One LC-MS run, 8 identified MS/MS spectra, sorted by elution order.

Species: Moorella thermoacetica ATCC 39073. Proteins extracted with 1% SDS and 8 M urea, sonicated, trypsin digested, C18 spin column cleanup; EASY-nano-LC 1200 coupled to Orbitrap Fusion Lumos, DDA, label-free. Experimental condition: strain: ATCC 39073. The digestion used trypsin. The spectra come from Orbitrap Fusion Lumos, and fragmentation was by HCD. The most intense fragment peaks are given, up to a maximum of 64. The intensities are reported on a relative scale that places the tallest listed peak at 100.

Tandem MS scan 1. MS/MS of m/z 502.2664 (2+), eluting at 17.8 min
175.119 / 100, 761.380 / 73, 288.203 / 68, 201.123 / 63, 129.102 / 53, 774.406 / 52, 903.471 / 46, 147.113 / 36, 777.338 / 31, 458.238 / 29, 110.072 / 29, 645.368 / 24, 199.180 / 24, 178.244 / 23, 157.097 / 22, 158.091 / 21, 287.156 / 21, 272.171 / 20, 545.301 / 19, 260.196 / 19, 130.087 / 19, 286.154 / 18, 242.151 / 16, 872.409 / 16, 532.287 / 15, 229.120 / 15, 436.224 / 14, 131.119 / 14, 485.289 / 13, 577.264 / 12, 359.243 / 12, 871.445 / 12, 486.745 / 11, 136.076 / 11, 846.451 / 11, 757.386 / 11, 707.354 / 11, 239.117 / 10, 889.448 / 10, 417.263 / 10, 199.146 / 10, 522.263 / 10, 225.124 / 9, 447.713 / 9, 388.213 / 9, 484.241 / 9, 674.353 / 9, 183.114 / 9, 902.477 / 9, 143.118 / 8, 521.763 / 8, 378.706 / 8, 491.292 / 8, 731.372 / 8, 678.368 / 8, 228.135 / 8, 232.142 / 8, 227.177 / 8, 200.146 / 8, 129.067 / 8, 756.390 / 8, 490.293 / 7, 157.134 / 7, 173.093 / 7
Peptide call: IQSEGELAR at M+1
Chance of being right: 99%
Modified residues: none
Formula: C41H71N13O16
Theoretical neutral mass: 1001.5142 Da
Bonds covered: 7 of 8
Taxon: Moorella thermoacetica
Peaks accounted for:
175.119 / 100 [y1], 761.380 / 73 [y7], 288.203 / 68 [n/a], 201.123 / 63 [n/a], 129.102 / 53 [n/a], 774.406 / 52 [n/a], 903.471 / 46 [n/a], 147.113 / 36 [n/a], 777.338 / 31 [n/a], 458.238 / 29 [n/a], 110.072 / 29 [n/a], 645.368 / 24 [n/a], 199.180 / 24 [n/a], 178.244 / 23 [n/a], 157.097 / 22 [n/a], 158.091 / 21 [y1-NH3], 287.156 / 21 [n/a], 272.171 / 20 [n/a], 545.301 / 19 [y5], 260.196 / 19 [n/a], 130.087 / 19 [n/a], 286.154 / 18 [n/a], 242.151 / 16 [b2], 872.409 / 16 [y8-NH3], 532.287 / 15 [n/a], 229.120 / 15 [n/a], 436.224 / 14 [y8-H2O 2+], 131.119 / 14 [n/a], 485.289 / 13 [n/a], 577.264 / 12 [n/a], 359.243 / 12 [y3], 871.445 / 12 [y8-H2O], 486.745 / 11 [n/a], 136.076 / 11 [n/a], 846.451 / 11 [n/a], 757.386 / 11 [b7], 707.354 / 11 [n/a], 239.117 / 10 [n/a], 889.448 / 10 [y8], 417.263 / 10 [n/a], 199.146 / 10 [n/a], 522.263 / 10 [n/a], 225.124 / 9 [b2-NH3], 447.713 / 9 [n/a], 388.213 / 9 [n/a], 484.241 / 9 [n/a], 674.353 / 9 [y6], 183.114 / 9 [n/a], 902.477 / 9 [n/a], 143.118 / 8 [n/a], 521.763 / 8 [n/a], 378.706 / 8 [n/a], 491.292 / 8 [n/a], 731.372 / 8 [n/a], 678.368 / 8 [n/a], 228.135 / 8 [n/a], 232.142 / 8 [n/a], 227.177 / 8 [n/a], 200.146 / 8 [n/a], 129.067 / 8 [n/a], 756.390 / 8 [n/a], 490.293 / 7 [n/a], 157.134 / 7 [n/a], 173.093 / 7 [n/a]

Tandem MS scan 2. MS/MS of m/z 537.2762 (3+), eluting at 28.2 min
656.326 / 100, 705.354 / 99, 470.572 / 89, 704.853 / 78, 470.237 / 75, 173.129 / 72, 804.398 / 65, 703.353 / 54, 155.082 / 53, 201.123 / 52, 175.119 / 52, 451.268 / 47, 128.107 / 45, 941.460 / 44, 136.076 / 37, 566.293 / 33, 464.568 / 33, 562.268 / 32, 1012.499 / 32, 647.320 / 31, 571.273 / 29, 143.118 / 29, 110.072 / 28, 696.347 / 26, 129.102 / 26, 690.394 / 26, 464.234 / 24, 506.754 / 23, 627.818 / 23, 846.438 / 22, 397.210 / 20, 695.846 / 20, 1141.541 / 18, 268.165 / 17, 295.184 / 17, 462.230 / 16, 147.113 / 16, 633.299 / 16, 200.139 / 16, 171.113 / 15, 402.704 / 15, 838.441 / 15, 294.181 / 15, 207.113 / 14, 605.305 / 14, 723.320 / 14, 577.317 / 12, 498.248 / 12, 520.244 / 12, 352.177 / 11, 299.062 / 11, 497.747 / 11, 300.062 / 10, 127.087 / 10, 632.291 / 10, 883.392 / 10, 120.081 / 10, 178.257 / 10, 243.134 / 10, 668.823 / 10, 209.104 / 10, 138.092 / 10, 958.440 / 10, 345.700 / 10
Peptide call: VTPGIEAHTHDYIR at M+1
Chance of being right: 99%
Modified residues: none
Formula: C71H109N21O22
Theoretical neutral mass: 1607.8056 Da
Bonds covered: 11 of 13
Peaks accounted for:
656.326 / 100 [y11 2+], 705.354 / 99 [y12 2+ isotope], 470.572 / 89 [y12 3+ isotope], 704.853 / 78 [y12 2+], 470.237 / 75 [y12 3+], 173.129 / 72 [a2], 804.398 / 65 [y6], 703.353 / 54 [y5], 155.082 / 53 [internal PG], 201.123 / 52 [b2], 175.119 / 52 [y1], 451.268 / 47 [y3], 128.107 / 45 [n/a], 941.460 / 44 [y7], 136.076 / 37 [imm(Y)], 566.293 / 33 [y4], 464.568 / 33 [n/a], 562.268 / 32 [y9-H2O 2+], 1012.499 / 32 [y8], 647.320 / 31 [y11-H2O 2+], 571.273 / 29 [y9 2+], 143.118 / 29 [internal GI-CO], 110.072 / 28 [imm(H)], 696.347 / 26 [y12-H2O 2+ isotope], 129.102 / 26 [n/a], 690.394 / 26 [n/a], 464.234 / 24 [n/a], 506.754 / 23 [y8 2+], 627.818 / 23 [y10 2+], 846.438 / 22 [n/a], 397.210 / 20 [internal PGIE], 695.846 / 20 [y12-H2O 2+], 1141.541 / 18 [y9], 268.165 / 17 [internal PGI], 295.184 / 17 [n/a], 462.230 / 16 [y7-H2O 2+], 147.113 / 16 [n/a], 633.299 / 16 [n/a], 200.139 / 16 [n/a], 171.113 / 15 [internal GI], 402.704 / 15 [y6 2+], 838.441 / 15 [n/a], 294.181 / 15 [n/a], 207.113 / 14 [n/a], 605.305 / 14 [internal PGIEAH], 723.320 / 14 [n/a], 577.317 / 12 [n/a], 498.248 / 12 [y8-H2O 2+ isotope], 520.244 / 12 [n/a], 352.177 / 11 [y5 2+], 299.062 / 11 [n/a], 497.747 / 11 [y8-H2O 2+], 300.062 / 10 [n/a], 127.087 / 10 [internal PG-CO], 632.291 / 10 [n/a], 883.392 / 10 [n/a], 120.081 / 10 [n/a], 178.257 / 10 [n/a], 243.134 / 10 [internal IE], 668.823 / 10 [n/a], 209.104 / 10 [internal AH], 138.092 / 10 [n/a], 958.440 / 10 [n/a], 345.700 / 10 [n/a]

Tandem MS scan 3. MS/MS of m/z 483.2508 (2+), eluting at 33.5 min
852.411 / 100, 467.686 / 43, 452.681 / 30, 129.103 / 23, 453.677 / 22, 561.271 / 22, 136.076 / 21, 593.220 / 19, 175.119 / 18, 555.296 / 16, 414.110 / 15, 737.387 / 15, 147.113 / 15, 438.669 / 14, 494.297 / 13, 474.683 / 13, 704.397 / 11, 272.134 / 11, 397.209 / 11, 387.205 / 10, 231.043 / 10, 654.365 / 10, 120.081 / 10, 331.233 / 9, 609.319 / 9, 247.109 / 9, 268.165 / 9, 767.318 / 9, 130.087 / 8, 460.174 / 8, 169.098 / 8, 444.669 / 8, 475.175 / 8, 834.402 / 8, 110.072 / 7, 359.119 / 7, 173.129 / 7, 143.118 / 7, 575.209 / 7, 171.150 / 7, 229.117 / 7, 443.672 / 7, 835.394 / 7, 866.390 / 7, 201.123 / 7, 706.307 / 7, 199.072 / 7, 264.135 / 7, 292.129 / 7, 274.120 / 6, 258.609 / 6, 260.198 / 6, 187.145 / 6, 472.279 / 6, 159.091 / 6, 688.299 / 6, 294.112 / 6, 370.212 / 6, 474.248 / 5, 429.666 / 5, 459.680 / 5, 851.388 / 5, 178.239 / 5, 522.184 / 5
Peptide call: IDGADYAIK
Chance of being right: 99%
Modified residues: none
Formula: C43H68N10O15
Theoretical neutral mass: 964.4866 Da
Bonds covered: 7 of 8
Peaks accounted for:
852.411 / 100 [y8], 467.686 / 43 [n/a], 452.681 / 30 [n/a], 129.103 / 23 [y1-H2O], 453.677 / 22 [n/a], 561.271 / 22 [n/a], 136.076 / 21 [imm(Y)], 593.220 / 19 [n/a], 175.119 / 18 [n/a], 555.296 / 16 [n/a], 414.110 / 15 [n/a], 737.387 / 15 [y7], 147.113 / 15 [y1], 438.669 / 14 [n/a], 494.297 / 13 [y4], 474.683 / 13 [n/a], 704.397 / 11 [n/a], 272.134 / 11 [n/a], 397.209 / 11 [n/a], 387.205 / 10 [n/a], 231.043 / 10 [n/a], 654.365 / 10 [n/a], 120.081 / 10 [n/a], 331.233 / 9 [y3], 609.319 / 9 [y5], 247.109 / 9 [n/a], 268.165 / 9 [n/a], 767.318 / 9 [n/a], 130.087 / 8 [y1-NH3], 460.174 / 8 [n/a], 169.098 / 8 [n/a], 444.669 / 8 [n/a], 475.175 / 8 [n/a], 834.402 / 8 [y8-H2O], 110.072 / 7 [n/a], 359.119 / 7 [internal DGAD], 173.129 / 7 [n/a], 143.118 / 7 [n/a], 575.209 / 7 [n/a], 171.150 / 7 [n/a], 229.117 / 7 [b2], 443.672 / 7 [n/a], 835.394 / 7 [y8-NH3], 866.390 / 7 [n/a], 201.123 / 7 [a2], 706.307 / 7 [b7], 199.072 / 7 [n/a], 264.135 / 7 [n/a], 292.129 / 7 [n/a], 274.120 / 6 [n/a], 258.609 / 6 [n/a], 260.198 / 6 [y2], 187.145 / 6 [n/a], 472.279 / 6 [n/a], 159.091 / 6 [n/a], 688.299 / 6 [b7-H2O], 294.112 / 6 [n/a], 370.212 / 6 [n/a], 474.248 / 5 [prec-H2O 2+], 429.666 / 5 [n/a], 459.680 / 5 [n/a], 851.388 / 5 [n/a], 178.239 / 5 [n/a], 522.184 / 5 [n/a]

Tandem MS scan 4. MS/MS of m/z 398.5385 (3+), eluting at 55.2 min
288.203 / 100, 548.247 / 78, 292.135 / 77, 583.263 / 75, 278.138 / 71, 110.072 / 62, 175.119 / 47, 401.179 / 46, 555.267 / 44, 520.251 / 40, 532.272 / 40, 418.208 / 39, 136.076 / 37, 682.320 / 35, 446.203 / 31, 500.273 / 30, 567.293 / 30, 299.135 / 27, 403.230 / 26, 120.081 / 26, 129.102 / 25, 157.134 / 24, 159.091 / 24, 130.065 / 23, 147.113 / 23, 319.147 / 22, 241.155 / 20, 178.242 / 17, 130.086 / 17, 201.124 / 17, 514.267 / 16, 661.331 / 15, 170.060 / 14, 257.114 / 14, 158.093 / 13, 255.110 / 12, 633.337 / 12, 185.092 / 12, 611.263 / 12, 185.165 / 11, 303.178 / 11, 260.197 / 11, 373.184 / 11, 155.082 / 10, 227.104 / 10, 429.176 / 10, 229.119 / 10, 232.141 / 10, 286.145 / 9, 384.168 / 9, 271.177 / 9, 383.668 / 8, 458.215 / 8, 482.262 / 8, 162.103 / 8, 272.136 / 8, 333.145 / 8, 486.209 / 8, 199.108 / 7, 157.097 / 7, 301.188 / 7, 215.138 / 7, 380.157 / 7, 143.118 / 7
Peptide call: DREFLEDLR at M+1
Chance of being right: 99%
Modified residues: none
Formula: C51H81N15O18
Theoretical neutral mass: 1191.5884 Da
Bonds covered: 7 of 8
Peaks accounted for:
288.203 / 100 [y2], 548.247 / 78 [b4], 292.135 / 77 [n/a], 583.263 / 75 [n/a], 278.138 / 71 [n/a], 110.072 / 62 [n/a], 175.119 / 47 [y1], 401.179 / 46 [b3], 555.267 / 44 [n/a], 520.251 / 40 [a4], 532.272 / 40 [y4], 418.208 / 39 [n/a], 136.076 / 37 [n/a], 682.320 / 35 [n/a], 446.203 / 31 [n/a], 500.273 / 30 [n/a], 567.293 / 30 [n/a], 299.135 / 27 [n/a], 403.230 / 26 [y3], 120.081 / 26 [imm(F)], 129.102 / 25 [n/a], 157.134 / 24 [n/a], 159.091 / 24 [n/a], 130.065 / 23 [n/a], 147.113 / 23 [n/a], 319.147 / 22 [n/a], 241.155 / 20 [n/a], 178.242 / 17 [n/a], 130.086 / 17 [n/a], 201.124 / 17 [n/a], 514.267 / 16 [y4-H2O], 661.331 / 15 [b5], 170.060 / 14 [n/a], 257.114 / 14 [n/a], 158.093 / 13 [y1-NH3], 255.110 / 12 [b2-NH3], 633.337 / 12 [a5], 185.092 / 12 [n/a], 611.263 / 12 [n/a], 185.165 / 11 [n/a], 303.178 / 11 [n/a], 260.197 / 11 [n/a], 373.184 / 11 [a3], 155.082 / 10 [n/a], 227.104 / 10 [n/a], 429.176 / 10 [n/a], 229.119 / 10 [n/a], 232.141 / 10 [n/a], 286.145 / 9 [n/a], 384.168 / 9 [n/a], 271.177 / 9 [y2-NH3], 383.668 / 8 [n/a], 458.215 / 8 [n/a], 482.262 / 8 [n/a], 162.103 / 8 [n/a], 272.136 / 8 [b2], 333.145 / 8 [n/a], 486.209 / 8 [n/a], 199.108 / 7 [n/a], 157.097 / 7 [n/a], 301.188 / 7 [n/a], 215.138 / 7 [n/a], 380.157 / 7 [n/a], 143.118 / 7 [n/a]

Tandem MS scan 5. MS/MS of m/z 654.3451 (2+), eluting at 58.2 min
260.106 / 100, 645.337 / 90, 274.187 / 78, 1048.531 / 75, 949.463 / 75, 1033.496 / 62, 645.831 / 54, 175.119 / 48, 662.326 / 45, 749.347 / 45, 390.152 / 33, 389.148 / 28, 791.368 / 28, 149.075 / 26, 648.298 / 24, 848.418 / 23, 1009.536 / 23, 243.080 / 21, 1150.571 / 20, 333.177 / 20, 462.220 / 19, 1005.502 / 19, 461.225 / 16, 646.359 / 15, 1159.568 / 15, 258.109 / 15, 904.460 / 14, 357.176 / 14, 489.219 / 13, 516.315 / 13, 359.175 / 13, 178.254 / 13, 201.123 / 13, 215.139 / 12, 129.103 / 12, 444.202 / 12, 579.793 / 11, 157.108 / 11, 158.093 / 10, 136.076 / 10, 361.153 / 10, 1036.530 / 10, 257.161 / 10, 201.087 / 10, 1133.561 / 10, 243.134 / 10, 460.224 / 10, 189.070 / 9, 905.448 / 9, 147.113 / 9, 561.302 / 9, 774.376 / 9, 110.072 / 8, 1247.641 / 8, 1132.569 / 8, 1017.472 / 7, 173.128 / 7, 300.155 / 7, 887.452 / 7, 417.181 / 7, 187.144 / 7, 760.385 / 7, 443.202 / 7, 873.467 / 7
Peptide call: RNYLDELEVR at M+1
Chance of being right: 99%
Modified residues: none
Formula: C56H91N17O19
Theoretical neutral mass: 1305.6677 Da
Bonds covered: 9 of 9
Peaks accounted for:
260.106 / 100 [n/a], 645.337 / 90 [n/a], 274.187 / 78 [y2], 1048.531 / 75 [n/a], 949.463 / 75 [n/a], 1033.496 / 62 [b8], 645.831 / 54 [n/a], 175.119 / 48 [y1], 662.326 / 45 [b5], 749.347 / 45 [n/a], 390.152 / 33 [n/a], 389.148 / 28 [n/a], 791.368 / 28 [b6], 149.075 / 26 [n/a], 648.298 / 24 [n/a], 848.418 / 23 [n/a], 1009.536 / 23 [n/a], 243.080 / 21 [n/a], 1150.571 / 20 [y9], 333.177 / 20 [n/a], 462.220 / 19 [n/a], 1005.502 / 19 [a8], 461.225 / 16 [n/a], 646.359 / 15 [n/a], 1159.568 / 15 [n/a], 258.109 / 15 [n/a], 904.460 / 14 [b7], 357.176 / 14 [n/a], 489.219 / 13 [n/a], 516.315 / 13 [y4], 359.175 / 13 [n/a], 178.254 / 13 [n/a], 201.123 / 13 [n/a], 215.139 / 12 [n/a], 129.103 / 12 [n/a], 444.202 / 12 [n/a], 579.793 / 11 [n/a], 157.108 / 11 [y1-H2O], 158.093 / 10 [y1-NH3], 136.076 / 10 [imm(Y)], 361.153 / 10 [n/a], 1036.530 / 10 [y8], 257.161 / 10 [y2-NH3], 201.087 / 10 [n/a], 1133.561 / 10 [n/a], 243.134 / 10 [n/a], 460.224 / 10 [n/a], 189.070 / 9 [n/a], 905.448 / 9 [n/a], 147.113 / 9 [n/a], 561.302 / 9 [n/a], 774.376 / 9 [n/a], 110.072 / 8 [n/a], 1247.641 / 8 [n/a], 1132.569 / 8 [b9], 1017.472 / 7 [n/a], 173.128 / 7 [n/a], 300.155 / 7 [n/a], 887.452 / 7 [n/a], 417.181 / 7 [n/a], 187.144 / 7 [n/a], 760.385 / 7 [y6], 443.202 / 7 [n/a], 873.467 / 7 [y7]

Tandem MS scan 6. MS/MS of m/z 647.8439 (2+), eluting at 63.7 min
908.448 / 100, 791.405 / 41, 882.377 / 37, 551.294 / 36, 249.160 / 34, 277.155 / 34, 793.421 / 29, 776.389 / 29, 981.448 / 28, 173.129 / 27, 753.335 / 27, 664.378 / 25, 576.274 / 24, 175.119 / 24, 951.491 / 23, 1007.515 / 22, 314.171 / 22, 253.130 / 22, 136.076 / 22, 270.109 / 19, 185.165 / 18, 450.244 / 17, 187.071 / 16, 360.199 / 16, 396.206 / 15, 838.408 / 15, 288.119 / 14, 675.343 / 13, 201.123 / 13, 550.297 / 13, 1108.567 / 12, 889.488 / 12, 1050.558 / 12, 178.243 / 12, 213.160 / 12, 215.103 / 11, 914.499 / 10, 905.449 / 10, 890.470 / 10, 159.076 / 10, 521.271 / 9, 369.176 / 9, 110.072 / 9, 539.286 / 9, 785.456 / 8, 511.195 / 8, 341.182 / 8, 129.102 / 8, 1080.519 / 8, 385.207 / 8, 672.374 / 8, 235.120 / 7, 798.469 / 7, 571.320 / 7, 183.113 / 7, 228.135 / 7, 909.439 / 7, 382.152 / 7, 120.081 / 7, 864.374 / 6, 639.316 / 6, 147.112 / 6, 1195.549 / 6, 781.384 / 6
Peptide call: LYLNPGSPSLPH
Chance of being right: 85%
Modified residues: none
Formula: C60H91N15O17
Theoretical neutral mass: 1293.6717 Da
Bonds covered: 5 of 11
Cleavage: one end was not made by the enzyme
Peaks accounted for:
908.448 / 100 [n/a], 791.405 / 41 [y8], 882.377 / 37 [n/a], 551.294 / 36 [n/a], 249.160 / 34 [a2], 277.155 / 34 [b2], 793.421 / 29 [n/a], 776.389 / 29 [n/a], 981.448 / 28 [n/a], 173.129 / 27 [n/a], 753.335 / 27 [n/a], 664.378 / 25 [n/a], 576.274 / 24 [n/a], 175.119 / 24 [n/a], 951.491 / 23 [n/a], 1007.515 / 22 [n/a], 314.171 / 22 [n/a], 253.130 / 22 [y2], 136.076 / 22 [imm(Y)], 270.109 / 19 [n/a], 185.165 / 18 [n/a], 450.244 / 17 [n/a], 187.071 / 16 [n/a], 360.199 / 16 [n/a], 396.206 / 15 [y8 2+], 838.408 / 15 [n/a], 288.119 / 14 [n/a], 675.343 / 13 [n/a], 201.123 / 13 [n/a], 550.297 / 13 [y5], 1108.567 / 12 [n/a], 889.488 / 12 [n/a], 1050.558 / 12 [n/a], 178.243 / 12 [n/a], 213.160 / 12 [n/a], 215.103 / 11 [n/a], 914.499 / 10 [n/a], 905.449 / 10 [y9], 890.470 / 10 [n/a], 159.076 / 10 [n/a], 521.271 / 9 [n/a], 369.176 / 9 [n/a], 110.072 / 9 [imm(H)], 539.286 / 9 [n/a], 785.456 / 8 [n/a], 511.195 / 8 [n/a], 341.182 / 8 [n/a], 129.102 / 8 [n/a], 1080.519 / 8 [n/a], 385.207 / 8 [n/a], 672.374 / 8 [n/a], 235.120 / 7 [y2-H2O], 798.469 / 7 [n/a], 571.320 / 7 [n/a], 183.113 / 7 [n/a], 228.135 / 7 [n/a], 909.439 / 7 [n/a], 382.152 / 7 [n/a], 120.081 / 7 [n/a], 864.374 / 6 [n/a], 639.316 / 6 [n/a], 147.112 / 6 [n/a], 1195.549 / 6 [n/a], 781.384 / 6 [n/a]

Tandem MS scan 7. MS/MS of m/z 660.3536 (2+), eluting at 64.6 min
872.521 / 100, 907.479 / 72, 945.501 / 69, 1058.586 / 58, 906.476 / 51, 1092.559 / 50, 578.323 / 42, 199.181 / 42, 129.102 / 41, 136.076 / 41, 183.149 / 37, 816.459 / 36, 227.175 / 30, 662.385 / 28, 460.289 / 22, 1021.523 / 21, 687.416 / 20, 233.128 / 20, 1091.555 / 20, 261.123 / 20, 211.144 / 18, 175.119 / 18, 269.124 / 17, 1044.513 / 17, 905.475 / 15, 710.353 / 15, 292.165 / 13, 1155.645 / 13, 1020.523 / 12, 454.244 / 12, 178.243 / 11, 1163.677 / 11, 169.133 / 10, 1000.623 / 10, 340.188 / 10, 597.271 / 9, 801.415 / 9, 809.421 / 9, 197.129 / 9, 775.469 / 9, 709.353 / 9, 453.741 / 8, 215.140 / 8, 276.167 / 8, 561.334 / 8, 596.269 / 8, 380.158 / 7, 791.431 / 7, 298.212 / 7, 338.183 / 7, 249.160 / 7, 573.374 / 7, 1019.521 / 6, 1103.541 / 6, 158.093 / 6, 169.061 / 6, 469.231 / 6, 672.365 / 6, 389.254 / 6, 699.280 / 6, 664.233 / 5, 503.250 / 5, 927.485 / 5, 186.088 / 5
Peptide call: YPLEENIALTR at M+1
Chance of being right: 99%
Modified residues: none
Formula: C59H95N15O19
Theoretical neutral mass: 1317.6929 Da
Bonds covered: 10 of 10
Peaks accounted for:
872.521 / 100 [n/a], 907.479 / 72 [n/a], 945.501 / 69 [y8], 1058.586 / 58 [y9], 906.476 / 51 [n/a], 1092.559 / 50 [n/a], 578.323 / 42 [y10 2+], 199.181 / 42 [n/a], 129.102 / 41 [n/a], 136.076 / 41 [imm(Y)], 183.149 / 37 [n/a], 816.459 / 36 [y7], 227.175 / 30 [n/a], 662.385 / 28 [n/a], 460.289 / 22 [y4], 1021.523 / 21 [n/a], 687.416 / 20 [y6], 233.128 / 20 [a2], 1091.555 / 20 [n/a], 261.123 / 20 [b2], 211.144 / 18 [n/a], 175.119 / 18 [y1], 269.124 / 17 [n/a], 1044.513 / 17 [n/a], 905.475 / 15 [n/a], 710.353 / 15 [n/a], 292.165 / 13 [n/a], 1155.645 / 13 [y10], 1020.523 / 12 [n/a], 454.244 / 12 [n/a], 178.243 / 11 [n/a], 1163.677 / 11 [n/a], 169.133 / 10 [n/a], 1000.623 / 10 [n/a], 340.188 / 10 [internal PLE], 597.271 / 9 [n/a], 801.415 / 9 [n/a], 809.421 / 9 [n/a], 197.129 / 9 [n/a], 775.469 / 9 [n/a], 709.353 / 9 [n/a], 453.741 / 8 [n/a], 215.140 / 8 [n/a], 276.167 / 8 [y2], 561.334 / 8 [n/a], 596.269 / 8 [n/a], 380.158 / 7 [n/a], 791.431 / 7 [n/a], 298.212 / 7 [internal IAL], 338.183 / 7 [n/a], 249.160 / 7 [n/a], 573.374 / 7 [y5], 1019.521 / 6 [n/a], 1103.541 / 6 [n/a], 158.093 / 6 [y1-NH3], 169.061 / 6 [n/a], 469.231 / 6 [internal PLEE], 672.365 / 6 [n/a], 389.254 / 6 [y3], 699.280 / 6 [n/a], 664.233 / 5 [n/a], 503.250 / 5 [b4], 927.485 / 5 [y8-H2O], 186.088 / 5 [n/a]

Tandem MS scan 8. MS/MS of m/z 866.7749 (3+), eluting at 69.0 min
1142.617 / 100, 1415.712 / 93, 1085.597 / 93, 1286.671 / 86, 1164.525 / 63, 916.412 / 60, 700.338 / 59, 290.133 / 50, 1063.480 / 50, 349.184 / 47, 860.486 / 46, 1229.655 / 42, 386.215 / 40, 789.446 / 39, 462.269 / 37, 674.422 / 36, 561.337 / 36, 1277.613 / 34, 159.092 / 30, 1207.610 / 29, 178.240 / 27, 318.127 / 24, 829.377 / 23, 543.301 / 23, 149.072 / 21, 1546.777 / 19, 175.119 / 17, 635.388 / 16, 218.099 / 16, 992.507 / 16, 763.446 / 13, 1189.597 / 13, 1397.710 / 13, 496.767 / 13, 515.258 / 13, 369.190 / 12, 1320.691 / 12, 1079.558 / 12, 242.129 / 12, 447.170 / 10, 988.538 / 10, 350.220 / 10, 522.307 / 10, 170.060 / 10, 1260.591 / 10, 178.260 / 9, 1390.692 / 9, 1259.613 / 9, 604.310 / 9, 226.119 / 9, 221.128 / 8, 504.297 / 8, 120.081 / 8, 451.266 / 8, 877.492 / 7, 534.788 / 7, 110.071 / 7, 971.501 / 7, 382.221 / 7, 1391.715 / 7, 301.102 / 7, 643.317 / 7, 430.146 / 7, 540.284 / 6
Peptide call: VIHTALQNDSQILTFSEGQEPNR at M+1
Chance of being right: 99%
Modified residues: none
Formula: C111H177N33O39
Theoretical neutral mass: 2596.2881 Da
Bonds covered: 19 of 22
Peaks accounted for:
1142.617 / 100 [n/a], 1415.712 / 93 [n/a], 1085.597 / 93 [n/a], 1286.671 / 86 [n/a], 1164.525 / 63 [y10], 916.412 / 60 [y8], 700.338 / 59 [y6], 290.133 / 50 [n/a], 1063.480 / 50 [y9], 349.184 / 47 [n/a], 860.486 / 46 [n/a], 1229.655 / 42 [n/a], 386.215 / 40 [y3], 789.446 / 39 [n/a], 462.269 / 37 [n/a], 674.422 / 36 [n/a], 561.337 / 36 [n/a], 1277.613 / 34 [y11], 159.092 / 30 [n/a], 1207.610 / 29 [b11], 178.240 / 27 [n/a], 318.127 / 24 [n/a], 829.377 / 23 [y7], 543.301 / 23 [n/a], 149.072 / 21 [n/a], 1546.777 / 19 [n/a], 175.119 / 17 [y1], 635.388 / 16 [b6], 218.099 / 16 [n/a], 992.507 / 16 [b9], 763.446 / 13 [b7], 1189.597 / 13 [b11-H2O], 1397.710 / 13 [n/a], 496.767 / 13 [b9 2+], 515.258 / 13 [y4], 369.190 / 12 [y3-NH3], 1320.691 / 12 [b12], 1079.558 / 12 [b10], 242.129 / 12 [n/a], 447.170 / 10 [n/a], 988.538 / 10 [n/a], 350.220 / 10 [b3], 522.307 / 10 [b5], 170.060 / 10 [n/a], 1260.591 / 10 [y11-NH3], 178.260 / 9 [n/a], 1390.692 / 9 [y12], 1259.613 / 9 [y11-H2O], 604.310 / 9 [b11 2+], 226.119 / 9 [n/a], 221.128 / 8 [n/a], 504.297 / 8 [b5-H2O], 120.081 / 8 [imm(F)], 451.266 / 8 [b4], 877.492 / 7 [b8], 534.788 / 7 [n/a], 110.071 / 7 [imm(H)], 971.501 / 7 [n/a], 382.221 / 7 [b7 2+], 1391.715 / 7 [n/a], 301.102 / 7 [n/a], 643.317 / 7 [y5], 430.146 / 7 [n/a], 540.284 / 6 [b10 2+]